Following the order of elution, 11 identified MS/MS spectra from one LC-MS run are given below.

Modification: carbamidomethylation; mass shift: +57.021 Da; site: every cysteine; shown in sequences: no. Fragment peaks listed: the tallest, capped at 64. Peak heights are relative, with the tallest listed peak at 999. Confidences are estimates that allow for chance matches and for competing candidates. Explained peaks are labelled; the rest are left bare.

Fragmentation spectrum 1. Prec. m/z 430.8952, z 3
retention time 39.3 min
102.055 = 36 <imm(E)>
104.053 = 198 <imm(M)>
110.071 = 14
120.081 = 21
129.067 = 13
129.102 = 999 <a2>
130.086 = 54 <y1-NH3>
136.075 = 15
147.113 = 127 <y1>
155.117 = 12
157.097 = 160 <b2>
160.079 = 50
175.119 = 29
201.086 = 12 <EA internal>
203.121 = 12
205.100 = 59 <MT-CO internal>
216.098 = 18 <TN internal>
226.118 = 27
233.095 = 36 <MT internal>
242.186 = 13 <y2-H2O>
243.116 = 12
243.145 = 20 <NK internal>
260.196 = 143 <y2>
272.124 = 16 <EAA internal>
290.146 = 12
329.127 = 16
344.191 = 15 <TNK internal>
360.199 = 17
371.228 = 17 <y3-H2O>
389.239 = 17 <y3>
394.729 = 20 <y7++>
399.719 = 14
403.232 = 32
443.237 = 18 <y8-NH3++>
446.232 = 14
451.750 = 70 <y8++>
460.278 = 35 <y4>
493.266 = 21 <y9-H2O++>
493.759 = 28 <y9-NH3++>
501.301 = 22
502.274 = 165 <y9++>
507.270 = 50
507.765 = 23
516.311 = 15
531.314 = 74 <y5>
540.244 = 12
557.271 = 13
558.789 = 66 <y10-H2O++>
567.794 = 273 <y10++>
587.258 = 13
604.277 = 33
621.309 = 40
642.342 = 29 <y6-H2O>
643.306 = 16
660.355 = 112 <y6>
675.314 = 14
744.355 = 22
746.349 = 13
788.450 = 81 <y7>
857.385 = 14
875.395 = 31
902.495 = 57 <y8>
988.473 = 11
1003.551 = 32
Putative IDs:
1. GVMTNKEAAELK, probability 99%

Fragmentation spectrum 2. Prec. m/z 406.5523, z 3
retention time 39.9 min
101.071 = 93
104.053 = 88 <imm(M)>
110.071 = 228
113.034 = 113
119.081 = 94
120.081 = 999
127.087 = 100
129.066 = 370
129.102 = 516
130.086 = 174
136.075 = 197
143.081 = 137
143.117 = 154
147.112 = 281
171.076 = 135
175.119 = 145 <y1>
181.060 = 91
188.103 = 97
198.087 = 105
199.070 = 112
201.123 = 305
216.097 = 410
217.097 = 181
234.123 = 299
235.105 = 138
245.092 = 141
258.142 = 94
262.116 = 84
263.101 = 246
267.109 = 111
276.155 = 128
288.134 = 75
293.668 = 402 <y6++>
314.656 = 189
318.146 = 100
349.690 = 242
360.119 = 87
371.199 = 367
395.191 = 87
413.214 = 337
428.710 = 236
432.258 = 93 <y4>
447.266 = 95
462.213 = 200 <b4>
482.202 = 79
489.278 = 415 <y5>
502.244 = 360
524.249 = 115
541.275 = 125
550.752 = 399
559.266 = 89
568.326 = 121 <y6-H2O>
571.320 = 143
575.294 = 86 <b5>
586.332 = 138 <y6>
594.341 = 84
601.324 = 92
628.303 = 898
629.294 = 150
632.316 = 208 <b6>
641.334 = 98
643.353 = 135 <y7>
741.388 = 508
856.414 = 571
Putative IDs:
1. RM(ox)SALGPGGLSR, probability 90%
Further peaks fit a co-eluting peptide: TNFDLSQHEK, charge 3, m/z 406.86; its peaks: y1 147.112, b2 216.097, y2 276.155, y3 413.214, y4 541.275, y5 628.303, y6 741.388, y7 856.414

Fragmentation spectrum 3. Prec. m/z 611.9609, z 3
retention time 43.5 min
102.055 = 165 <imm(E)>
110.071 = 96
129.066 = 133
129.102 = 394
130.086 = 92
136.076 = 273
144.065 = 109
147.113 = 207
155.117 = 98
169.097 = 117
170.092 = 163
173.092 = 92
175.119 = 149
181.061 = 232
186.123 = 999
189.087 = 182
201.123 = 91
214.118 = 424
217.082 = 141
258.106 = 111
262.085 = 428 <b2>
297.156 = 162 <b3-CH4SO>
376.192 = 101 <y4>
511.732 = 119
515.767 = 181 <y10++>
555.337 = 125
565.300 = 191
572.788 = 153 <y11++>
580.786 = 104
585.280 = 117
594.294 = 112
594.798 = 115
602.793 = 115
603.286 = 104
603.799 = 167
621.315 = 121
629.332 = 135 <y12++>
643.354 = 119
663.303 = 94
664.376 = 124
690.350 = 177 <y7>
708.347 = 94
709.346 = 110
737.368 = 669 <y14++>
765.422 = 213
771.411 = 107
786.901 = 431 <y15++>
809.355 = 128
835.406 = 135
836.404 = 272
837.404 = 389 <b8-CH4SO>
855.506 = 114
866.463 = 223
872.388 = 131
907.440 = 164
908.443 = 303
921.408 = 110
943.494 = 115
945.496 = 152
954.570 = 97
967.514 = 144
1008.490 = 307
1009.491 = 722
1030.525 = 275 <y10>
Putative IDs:
1. NM(ox)VSEINPDKNSLGSRG, probability 90%
Further peaks fit a co-eluting peptide: AGETTTVTAVM(ox)K, charge 2, m/z 612.81; its peaks: b2 129.066, y1 147.113, b3 258.106, y5 565.300, y7 765.422, y8 866.463, y9 967.514

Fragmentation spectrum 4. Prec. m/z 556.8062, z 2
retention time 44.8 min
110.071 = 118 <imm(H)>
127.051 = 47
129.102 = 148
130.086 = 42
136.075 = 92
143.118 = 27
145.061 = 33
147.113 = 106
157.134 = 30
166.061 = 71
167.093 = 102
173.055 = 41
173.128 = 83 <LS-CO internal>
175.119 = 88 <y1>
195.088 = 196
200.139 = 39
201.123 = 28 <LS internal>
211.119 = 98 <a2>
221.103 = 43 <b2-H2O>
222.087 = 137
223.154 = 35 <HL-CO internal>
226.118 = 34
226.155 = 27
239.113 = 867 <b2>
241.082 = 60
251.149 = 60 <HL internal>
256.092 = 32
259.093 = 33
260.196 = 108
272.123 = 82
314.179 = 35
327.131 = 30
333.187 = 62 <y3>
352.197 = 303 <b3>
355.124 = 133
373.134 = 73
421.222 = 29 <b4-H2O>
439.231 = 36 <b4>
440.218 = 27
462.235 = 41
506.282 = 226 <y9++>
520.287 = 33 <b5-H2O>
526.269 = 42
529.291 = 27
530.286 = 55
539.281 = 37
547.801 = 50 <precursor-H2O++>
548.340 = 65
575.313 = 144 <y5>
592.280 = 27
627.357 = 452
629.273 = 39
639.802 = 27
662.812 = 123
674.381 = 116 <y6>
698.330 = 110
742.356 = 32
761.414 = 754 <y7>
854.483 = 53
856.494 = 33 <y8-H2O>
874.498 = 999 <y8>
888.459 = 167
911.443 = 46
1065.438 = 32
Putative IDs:
1. THLSVLEASR, probability 99%

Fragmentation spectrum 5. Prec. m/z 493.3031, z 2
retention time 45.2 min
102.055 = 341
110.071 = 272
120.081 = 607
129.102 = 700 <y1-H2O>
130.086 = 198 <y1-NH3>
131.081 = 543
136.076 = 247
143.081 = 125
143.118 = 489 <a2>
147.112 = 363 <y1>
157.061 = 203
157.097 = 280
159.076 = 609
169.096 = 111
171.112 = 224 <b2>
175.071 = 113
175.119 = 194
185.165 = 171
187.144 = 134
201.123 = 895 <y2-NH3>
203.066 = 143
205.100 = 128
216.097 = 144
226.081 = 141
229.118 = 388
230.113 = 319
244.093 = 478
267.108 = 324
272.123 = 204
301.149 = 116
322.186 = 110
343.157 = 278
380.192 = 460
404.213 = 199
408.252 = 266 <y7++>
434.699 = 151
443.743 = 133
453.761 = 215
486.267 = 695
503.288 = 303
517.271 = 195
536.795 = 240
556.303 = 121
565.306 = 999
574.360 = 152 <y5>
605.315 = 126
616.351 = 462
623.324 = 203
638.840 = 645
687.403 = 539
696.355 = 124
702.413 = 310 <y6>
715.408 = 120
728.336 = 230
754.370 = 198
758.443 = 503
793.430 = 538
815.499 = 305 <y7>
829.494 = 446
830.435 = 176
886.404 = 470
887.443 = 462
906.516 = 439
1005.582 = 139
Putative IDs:
1. GLLQDKLAK, probability 95%
Further peaks fit a co-eluting peptide: VENEVIGIHPQNK, charge 3, m/z 492.93; its peaks: b2 229.118, y4 486.267, y5 623.324, y7 793.430, y8 906.516, y9 1005.582

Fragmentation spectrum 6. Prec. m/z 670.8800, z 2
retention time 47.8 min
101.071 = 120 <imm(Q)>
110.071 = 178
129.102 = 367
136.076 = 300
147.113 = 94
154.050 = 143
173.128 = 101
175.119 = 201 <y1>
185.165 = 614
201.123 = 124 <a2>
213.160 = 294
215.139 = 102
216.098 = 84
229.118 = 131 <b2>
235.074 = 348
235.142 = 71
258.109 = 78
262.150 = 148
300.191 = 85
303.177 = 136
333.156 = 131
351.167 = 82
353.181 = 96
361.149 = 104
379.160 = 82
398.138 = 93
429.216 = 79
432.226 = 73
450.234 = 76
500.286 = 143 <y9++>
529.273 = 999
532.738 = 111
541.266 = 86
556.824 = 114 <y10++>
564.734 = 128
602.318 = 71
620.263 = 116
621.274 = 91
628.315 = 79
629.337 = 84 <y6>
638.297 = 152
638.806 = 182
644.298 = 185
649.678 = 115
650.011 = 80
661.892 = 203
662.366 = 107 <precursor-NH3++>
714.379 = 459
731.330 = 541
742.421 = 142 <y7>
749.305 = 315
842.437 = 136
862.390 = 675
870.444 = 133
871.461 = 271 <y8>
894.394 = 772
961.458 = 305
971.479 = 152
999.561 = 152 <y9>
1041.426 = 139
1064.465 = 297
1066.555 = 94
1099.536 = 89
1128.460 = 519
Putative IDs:
1. EVIKEIQTAGPR, probability 90%
Further peaks fit a co-eluting peptide: VLSM(ox)YSDPEQR, charge 2, m/z 670.81; its peaks: b2 213.160, b3 300.191, y2 303.177, y4 529.273, y5 644.298, y6 731.330, y7 894.394, y8 1041.426, y9 1128.460

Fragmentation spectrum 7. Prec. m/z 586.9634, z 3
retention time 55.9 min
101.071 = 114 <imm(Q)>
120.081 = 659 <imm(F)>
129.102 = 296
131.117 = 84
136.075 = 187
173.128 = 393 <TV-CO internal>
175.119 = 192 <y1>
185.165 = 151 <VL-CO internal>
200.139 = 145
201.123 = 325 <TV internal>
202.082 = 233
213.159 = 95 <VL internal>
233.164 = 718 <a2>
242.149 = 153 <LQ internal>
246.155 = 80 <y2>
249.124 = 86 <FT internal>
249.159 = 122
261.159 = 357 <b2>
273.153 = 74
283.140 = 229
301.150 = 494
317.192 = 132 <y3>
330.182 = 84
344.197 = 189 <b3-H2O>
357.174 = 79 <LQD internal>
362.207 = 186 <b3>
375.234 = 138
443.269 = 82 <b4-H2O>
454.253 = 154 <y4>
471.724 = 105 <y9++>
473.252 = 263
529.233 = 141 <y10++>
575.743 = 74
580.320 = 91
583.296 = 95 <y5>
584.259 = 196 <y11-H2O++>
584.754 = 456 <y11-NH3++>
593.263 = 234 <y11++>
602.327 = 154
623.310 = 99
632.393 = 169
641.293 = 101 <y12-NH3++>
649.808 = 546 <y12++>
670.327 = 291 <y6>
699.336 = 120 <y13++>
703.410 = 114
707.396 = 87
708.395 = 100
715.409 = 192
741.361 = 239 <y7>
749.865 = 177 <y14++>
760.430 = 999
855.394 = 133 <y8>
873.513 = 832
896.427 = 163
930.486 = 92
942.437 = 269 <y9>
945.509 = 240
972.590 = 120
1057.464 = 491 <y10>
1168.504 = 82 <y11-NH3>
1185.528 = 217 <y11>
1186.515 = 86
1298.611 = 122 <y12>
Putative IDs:
1. LFTVLQDSNASEHAAR, probability 99%
Further peaks fit a co-eluting peptide: NSVIGAGSIVTR, charge 2, m/z 587.33; its peaks: b2 202.082, b3 301.150, y3 375.234, y7 703.410, y8 760.430, y9 873.513

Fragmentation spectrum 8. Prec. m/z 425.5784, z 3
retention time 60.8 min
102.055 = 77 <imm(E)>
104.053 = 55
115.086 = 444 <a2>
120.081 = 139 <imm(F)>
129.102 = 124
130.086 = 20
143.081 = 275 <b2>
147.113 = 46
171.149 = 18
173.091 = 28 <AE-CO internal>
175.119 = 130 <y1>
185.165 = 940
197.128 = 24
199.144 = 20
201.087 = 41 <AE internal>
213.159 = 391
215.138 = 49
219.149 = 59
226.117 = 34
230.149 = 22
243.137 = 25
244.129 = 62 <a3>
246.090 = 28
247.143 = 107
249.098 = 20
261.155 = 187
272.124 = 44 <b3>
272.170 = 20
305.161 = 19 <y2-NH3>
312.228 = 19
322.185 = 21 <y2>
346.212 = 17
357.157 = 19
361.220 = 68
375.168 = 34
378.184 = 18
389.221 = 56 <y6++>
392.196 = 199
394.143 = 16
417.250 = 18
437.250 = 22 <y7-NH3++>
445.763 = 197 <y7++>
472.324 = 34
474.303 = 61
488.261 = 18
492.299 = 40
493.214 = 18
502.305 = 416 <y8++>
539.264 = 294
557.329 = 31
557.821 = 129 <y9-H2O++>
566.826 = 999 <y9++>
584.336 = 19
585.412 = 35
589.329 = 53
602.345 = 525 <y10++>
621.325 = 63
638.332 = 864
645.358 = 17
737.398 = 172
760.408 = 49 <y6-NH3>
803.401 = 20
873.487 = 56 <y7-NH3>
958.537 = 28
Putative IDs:
1. AAEIIREGLFR, probability 99%
Further peaks fit a co-eluting peptide: LVVFMNK, charge 2, m/z 425.75; its peaks: y1 147.113, b2 213.159, y2 261.155, b3 312.228, y3 392.196, y4 539.264, y5 638.332, y6 737.398

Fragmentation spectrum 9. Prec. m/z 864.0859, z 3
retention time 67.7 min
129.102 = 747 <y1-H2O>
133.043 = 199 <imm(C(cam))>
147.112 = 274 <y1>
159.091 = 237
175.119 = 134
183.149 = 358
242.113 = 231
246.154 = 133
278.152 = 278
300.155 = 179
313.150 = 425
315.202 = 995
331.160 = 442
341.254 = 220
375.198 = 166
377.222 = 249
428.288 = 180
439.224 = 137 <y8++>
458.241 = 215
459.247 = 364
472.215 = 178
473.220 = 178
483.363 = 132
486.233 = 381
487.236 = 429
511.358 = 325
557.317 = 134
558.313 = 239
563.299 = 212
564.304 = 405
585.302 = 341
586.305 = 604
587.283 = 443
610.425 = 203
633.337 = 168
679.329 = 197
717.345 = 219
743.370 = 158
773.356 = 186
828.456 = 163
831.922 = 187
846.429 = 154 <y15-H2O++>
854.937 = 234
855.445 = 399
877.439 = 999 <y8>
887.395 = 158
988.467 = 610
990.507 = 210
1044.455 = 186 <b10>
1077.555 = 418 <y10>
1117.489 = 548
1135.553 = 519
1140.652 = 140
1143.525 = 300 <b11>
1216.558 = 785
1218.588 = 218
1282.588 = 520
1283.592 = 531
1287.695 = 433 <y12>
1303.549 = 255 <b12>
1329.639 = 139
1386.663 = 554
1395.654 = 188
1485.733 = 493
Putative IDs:
1. VTPM(ox)HGGQGYVCPISLPAYQAAEK, probability 90%
Further peaks fit a co-eluting peptide: KIVGIVETNWPDEAR, charge 2, m/z 863.96; its peaks: y1 175.119, y2 246.154, b3 341.254, y3 375.198, b5 511.358, b6 610.425, y6 773.356, y7 887.395, y9 1117.489, y10 1216.558, y11 1329.639, y12 1386.663, y13 1485.733

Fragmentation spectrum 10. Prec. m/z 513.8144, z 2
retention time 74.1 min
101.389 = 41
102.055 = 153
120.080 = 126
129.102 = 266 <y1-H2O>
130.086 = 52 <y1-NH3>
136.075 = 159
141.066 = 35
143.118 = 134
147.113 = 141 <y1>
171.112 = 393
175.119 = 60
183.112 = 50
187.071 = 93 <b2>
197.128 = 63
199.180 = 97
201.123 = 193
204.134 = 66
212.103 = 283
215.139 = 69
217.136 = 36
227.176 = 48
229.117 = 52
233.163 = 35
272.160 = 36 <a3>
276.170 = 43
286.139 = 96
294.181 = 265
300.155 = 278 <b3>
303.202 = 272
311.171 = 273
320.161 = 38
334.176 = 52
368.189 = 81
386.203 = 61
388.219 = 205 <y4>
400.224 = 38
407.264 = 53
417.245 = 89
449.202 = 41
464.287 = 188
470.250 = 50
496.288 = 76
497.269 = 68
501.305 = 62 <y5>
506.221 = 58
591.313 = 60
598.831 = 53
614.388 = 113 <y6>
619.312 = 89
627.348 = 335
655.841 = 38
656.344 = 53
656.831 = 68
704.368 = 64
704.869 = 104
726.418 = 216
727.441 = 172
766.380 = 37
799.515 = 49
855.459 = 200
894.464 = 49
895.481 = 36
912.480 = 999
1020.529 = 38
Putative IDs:
1. ADIILLPGSK, probability 90%
Further peaks fit a co-eluting peptide: IGEVYGIFK, charge 2, m/z 513.29; its peaks: b2 171.112, y2 294.181, y3 407.264, y4 464.287, b6 619.312, y5 627.348, y6 726.418, y7 855.459, y8 912.480

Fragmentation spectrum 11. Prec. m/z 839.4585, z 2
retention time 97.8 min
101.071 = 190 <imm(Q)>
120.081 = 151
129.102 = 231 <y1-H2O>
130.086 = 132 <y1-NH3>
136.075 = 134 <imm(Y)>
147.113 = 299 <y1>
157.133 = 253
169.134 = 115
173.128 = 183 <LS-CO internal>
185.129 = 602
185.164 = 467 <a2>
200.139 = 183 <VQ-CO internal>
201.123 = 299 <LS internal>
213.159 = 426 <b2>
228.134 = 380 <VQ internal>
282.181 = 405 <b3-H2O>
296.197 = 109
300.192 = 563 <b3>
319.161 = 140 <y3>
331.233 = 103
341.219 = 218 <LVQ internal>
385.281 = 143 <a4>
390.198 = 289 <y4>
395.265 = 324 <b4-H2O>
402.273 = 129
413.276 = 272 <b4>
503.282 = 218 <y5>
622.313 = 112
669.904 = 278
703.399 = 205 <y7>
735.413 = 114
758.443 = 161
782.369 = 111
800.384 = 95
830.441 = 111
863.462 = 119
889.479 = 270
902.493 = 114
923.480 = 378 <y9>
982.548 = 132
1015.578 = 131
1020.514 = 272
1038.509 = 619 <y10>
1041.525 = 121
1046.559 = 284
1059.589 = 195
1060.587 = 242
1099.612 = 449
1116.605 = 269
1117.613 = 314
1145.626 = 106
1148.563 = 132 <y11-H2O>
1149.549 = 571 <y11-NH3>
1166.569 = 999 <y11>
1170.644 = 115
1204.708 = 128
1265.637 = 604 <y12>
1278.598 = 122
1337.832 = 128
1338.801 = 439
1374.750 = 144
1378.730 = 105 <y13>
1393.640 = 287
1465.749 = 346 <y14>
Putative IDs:
1. VLSLVQDGYSIIAGDK, probability 99%
Further peaks fit a co-eluting peptide: LAVDEEMMNEIAAIK, charge 2, m/z 838.91; its peaks: b2 185.129, y3 331.233, y4 402.273, y7 758.443, y8 889.479, y11 1278.598, y12 1393.640

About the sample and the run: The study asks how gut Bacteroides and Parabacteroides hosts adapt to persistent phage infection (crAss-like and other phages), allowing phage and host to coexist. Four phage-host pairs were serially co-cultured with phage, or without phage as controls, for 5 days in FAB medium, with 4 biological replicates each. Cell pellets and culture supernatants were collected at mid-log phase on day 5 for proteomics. The proteins were cleaved with trypsin. The instrument was Orbitrap Exploris 480, and the fragmentation method was HCD.